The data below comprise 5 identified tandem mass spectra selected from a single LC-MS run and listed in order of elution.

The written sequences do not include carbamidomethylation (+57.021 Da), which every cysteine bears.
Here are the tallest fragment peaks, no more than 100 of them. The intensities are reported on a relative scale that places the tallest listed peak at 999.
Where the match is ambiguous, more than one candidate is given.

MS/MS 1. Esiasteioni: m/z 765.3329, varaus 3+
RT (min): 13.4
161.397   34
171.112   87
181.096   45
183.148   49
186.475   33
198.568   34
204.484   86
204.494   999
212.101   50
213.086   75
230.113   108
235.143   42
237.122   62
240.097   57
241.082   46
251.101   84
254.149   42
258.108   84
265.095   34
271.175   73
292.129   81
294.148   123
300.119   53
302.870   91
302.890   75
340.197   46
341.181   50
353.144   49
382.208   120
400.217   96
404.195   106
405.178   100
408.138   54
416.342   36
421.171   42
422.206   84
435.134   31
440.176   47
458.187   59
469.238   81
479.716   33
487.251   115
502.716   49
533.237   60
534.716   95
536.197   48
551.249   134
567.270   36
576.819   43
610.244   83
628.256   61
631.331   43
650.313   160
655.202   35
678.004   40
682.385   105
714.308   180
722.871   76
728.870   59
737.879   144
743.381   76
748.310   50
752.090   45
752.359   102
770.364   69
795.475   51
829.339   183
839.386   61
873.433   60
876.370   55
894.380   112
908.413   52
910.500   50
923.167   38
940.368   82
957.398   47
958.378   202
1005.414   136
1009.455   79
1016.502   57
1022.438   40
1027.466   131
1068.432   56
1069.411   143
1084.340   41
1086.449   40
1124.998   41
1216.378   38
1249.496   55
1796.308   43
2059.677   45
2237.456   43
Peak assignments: 171.112 b2 | 254.149 b3-H2O | 294.148 y2 | 300.119 PDS internal | 382.208 b4-H2O | 400.217 b4 | 404.195 y3-H2O | 405.178 y3-NH3 | 408.138 EN(deam)Y internal | 421.171 YQE internal | 422.206 y3 | 458.187 PDSAS internal | 487.251 y4-CH4SO | 533.237 y4-H2O | 534.716 y8-H2O 2+ | 536.197 YQEN(deam) internal | 551.249 y4 | 650.313 y5-CH4SO | 714.308 y5 | 752.359 b8-H2O | 770.364 b8 | 829.339 y6 | 839.386 b9-H2O | 894.380 y7-CH4SO | 940.368 y7-H2O | 958.378 y7 | 1022.438 y8-CH4SO | 1027.466 b11-H2O | 1068.432 y8-H2O | 1069.411 y8-NH3 | 1086.449 y8 | 1249.496 y9
Possible peptides:
1. LGTQPDSASSTYQEN(deam)YEQM(ox)K, firm, 99%
PTMs: deamidation on N15 and oxidation on M19 | Molecular formula: C95H144N24O40S | Backbone bonds with an ion: 11 of 19 | Protein: Methylcrotonoyl-CoA carboxylase beta chain, mitochondrial (Mccc2, Q3ULD5) | Measured neutral mass: 2292.977 Da | Order taken from the database: L1-G2, T3-Q4, P5-A8, S9-T11, M19-K20

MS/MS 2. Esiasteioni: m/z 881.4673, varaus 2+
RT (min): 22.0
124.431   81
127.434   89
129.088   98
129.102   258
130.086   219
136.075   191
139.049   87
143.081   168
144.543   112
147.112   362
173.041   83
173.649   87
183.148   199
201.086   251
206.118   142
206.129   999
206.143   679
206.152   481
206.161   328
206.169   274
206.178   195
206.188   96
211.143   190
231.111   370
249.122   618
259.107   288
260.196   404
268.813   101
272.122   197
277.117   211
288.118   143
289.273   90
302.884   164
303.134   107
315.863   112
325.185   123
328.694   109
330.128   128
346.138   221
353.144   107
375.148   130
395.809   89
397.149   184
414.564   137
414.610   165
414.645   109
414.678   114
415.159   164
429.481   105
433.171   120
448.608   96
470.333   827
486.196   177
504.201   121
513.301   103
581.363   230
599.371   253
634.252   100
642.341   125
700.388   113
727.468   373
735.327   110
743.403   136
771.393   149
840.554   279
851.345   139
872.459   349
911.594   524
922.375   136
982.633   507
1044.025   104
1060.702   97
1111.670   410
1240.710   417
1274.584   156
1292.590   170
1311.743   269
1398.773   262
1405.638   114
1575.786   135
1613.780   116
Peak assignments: 129.102 y1-H2O | 130.086 y1-NH3 | 143.081 AA internal | 147.112 y1 | 183.148 PI-CO internal | 201.086 AE internal | 211.143 PI internal | 249.122 a2 | 259.107 b2-H2O | 260.196 y2 | 272.122 EAA internal | 277.117 b2 | 288.118 SAE internal | 330.128 AEE internal | 346.138 b3-H2O | 375.148 SSAE internal | 433.171 b4-H2O | 470.333 y4 | 504.201 b5-H2O | 581.363 y5-H2O | 599.371 y5 | 727.468 y6 | 743.403 y14 2+ | 840.554 y7 | 851.345 b8 | 872.459 prec-H2O 2+ | 911.594 y8 | 922.375 b9 | 982.633 y9 | 1111.670 y10 | 1240.710 y11 | 1274.584 b12-H2O | 1292.590 b12 | 1311.743 y12 | 1398.773 y13
Possible peptides:
1. Q(deam)FSSAEEAALKEPIIK, firm, 99%
PTMs: deamidation on Q1 | Molecular formula: C79H128N18O27 | Backbone bonds with an ion: 13 of 15 | Protein: Methylcrotonoyl-CoA carboxylase beta chain, mitochondrial (Mccc2, Q3ULD5) | Measured neutral mass: 1760.920 Da | Order taken from the database: Q1-F2, P13-I14

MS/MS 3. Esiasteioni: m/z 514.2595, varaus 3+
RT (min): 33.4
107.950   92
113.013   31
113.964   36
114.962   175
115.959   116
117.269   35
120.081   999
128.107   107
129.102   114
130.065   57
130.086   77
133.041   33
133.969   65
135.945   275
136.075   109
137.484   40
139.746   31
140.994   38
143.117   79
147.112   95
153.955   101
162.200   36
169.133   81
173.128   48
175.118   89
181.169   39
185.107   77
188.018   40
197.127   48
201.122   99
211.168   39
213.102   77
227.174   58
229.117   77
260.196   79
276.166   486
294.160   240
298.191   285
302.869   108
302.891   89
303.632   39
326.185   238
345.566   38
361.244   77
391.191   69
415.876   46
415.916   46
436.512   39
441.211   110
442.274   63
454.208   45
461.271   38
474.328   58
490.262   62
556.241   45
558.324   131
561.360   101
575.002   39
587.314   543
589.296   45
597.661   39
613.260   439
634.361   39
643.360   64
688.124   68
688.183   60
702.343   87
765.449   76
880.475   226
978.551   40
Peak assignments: 175.118 y1 | 276.166 y2 | 294.160 y5 2+ | 298.191 a2 | 326.185 b2 | 391.191 y3 | 441.211 b3 | 490.262 y4 | 556.241 b4 | 587.314 y5 | 613.260 b5 | 702.343 y6
Possible peptides:
1. (+26)-LWDDGIIDPVDTR, good, 90%
PTMs: an acetaldehyde adduct on the N-terminus | Backbone bonds with an ion: 10 of 12 | Protein: Methylcrotonoyl-CoA carboxylase beta chain, mitochondrial (Mccc2, Q3ULD5) | Measured neutral mass: 1539.757 Da | Order taken from the database: L1-W2

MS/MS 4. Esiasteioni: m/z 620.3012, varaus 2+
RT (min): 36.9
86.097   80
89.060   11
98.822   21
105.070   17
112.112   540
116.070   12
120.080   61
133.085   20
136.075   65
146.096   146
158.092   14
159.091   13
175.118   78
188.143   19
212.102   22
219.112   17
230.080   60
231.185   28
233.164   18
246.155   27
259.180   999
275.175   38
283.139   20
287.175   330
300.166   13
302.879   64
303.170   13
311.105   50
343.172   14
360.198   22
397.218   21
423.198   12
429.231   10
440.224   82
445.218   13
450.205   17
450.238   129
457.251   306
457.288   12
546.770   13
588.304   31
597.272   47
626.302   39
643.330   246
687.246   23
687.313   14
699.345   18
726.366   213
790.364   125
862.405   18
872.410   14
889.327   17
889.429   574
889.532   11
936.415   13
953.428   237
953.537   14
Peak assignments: 86.097 immonium L/I | 120.080 immonium F | 136.075 immonium Y | 146.096 a1 | 158.092 y1-NH3 | 159.091 immonium W | 175.118 y1 | 212.102 PN internal | 246.155 y2 | 259.180 a2 | 283.139 PNA internal | 287.175 b2 | 311.105 YM(ox) internal | 343.172 y3-NH3 | 360.198 y3 | 440.224 y4-NH3 | 450.238 b3 | 457.251 y4 | 588.304 prec-CH4SO 2+ | 597.272 b4 | 626.302 y5-NH3 | 643.330 y5 | 726.366 y6-CH4SO | 790.364 y6 | 889.429 y7-CH4SO | 953.428 y7
Possible peptides:
1. (+26)-FLYM(ox)WPNAR, good, 85%
PTMs: an acetaldehyde adduct on the N-terminus and oxidation on M4 | Backbone bonds with an ion: 7 of 8 | Protein: Methylcrotonoyl-CoA carboxylase beta chain, mitochondrial (Mccc2, Q3ULD5) | Measured neutral mass: 1238.588 Da | Order taken from the database: F1-L2

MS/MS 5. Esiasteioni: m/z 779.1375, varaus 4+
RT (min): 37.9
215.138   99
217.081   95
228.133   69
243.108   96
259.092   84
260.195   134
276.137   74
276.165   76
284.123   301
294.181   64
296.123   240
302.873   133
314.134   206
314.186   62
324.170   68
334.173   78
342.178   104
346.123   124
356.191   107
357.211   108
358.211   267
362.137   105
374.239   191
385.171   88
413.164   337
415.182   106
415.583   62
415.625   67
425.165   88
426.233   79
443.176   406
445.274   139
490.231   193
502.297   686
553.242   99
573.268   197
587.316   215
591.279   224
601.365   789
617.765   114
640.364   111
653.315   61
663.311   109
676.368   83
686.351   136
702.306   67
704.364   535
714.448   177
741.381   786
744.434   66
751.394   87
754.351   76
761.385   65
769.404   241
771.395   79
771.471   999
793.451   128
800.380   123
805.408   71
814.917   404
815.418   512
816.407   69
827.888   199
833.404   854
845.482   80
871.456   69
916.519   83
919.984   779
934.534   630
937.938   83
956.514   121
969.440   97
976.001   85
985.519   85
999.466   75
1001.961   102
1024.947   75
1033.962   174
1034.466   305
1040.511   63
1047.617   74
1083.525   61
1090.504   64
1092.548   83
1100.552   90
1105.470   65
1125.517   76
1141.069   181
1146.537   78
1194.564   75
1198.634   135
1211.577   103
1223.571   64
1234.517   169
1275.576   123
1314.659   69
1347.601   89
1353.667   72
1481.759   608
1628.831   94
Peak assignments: 215.138 TI internal | 217.081 SE internal | 228.133 NL internal | 243.108 GAN internal | 259.092 EE internal | 260.195 y2 | 276.137 b2 | 284.123 PAD internal | 296.123 EPS-H2O internal | 314.134 EPS internal | 334.173 LYG internal | 342.178 VGAN internal | 346.123 SEE internal | 356.191 GANL internal | 357.211 y3-NH3 | 358.211 PLF internal | 362.137 M(ox)DV internal | 374.239 y3 | 426.233 b4-CH4SO | 443.176 EPSE internal | 445.274 y4 | 490.231 b4 | 502.297 y5 | 573.268 b5-H2O | 591.279 b5 | 601.365 y6 | 640.364 b6-CH4SO | 653.315 PSEEPL internal | 676.368 a6 | 686.351 b6-H2O | 704.364 b6 | 714.448 y7 | 741.381 y14 2+ | 769.404 b7-CH4SO | 771.471 y8 | 805.408 a7 | 814.917 y15 2+ | 815.418 y15 2+ isotope | 833.404 b7 | 871.456 y16 2+ | 919.984 y17 2+ | 934.534 y9 | 1033.962 b18 2+ | 1034.466 b18 2+ isotope | 1040.511 y19-NH3 2+ | 1047.617 y10 | 1090.504 b19 2+ | 1092.548 y20 2+ | 1141.069 y21 2+ | 1146.537 b10 | 1198.634 y11 | 1211.577 b11-CH4SO | 1275.576 b11 | 1353.667 y25-NH3 2+ | 1481.759 y14 | 1628.831 y15
Possible peptides:
1. KM(ox)DVTIEPSEEPLFPADELYGIVGANLK, carrying a sodium ion in place of a proton (+21.982 Da) at an undetermined site, good, 90%
Protein: Methylcrotonoyl-CoA carboxylase beta chain, mitochondrial (Mccc2, Q3ULD5) | Measured neutral mass: 3112.521 Da

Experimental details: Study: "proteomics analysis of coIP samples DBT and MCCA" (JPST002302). Sampled organism(s): Mus musculus. The sample: treatment: anti-MCCA antibody pull-down. Digestion: trypsin. Spectra were acquired by HCD fragmentation; the instrument was Q Exactive.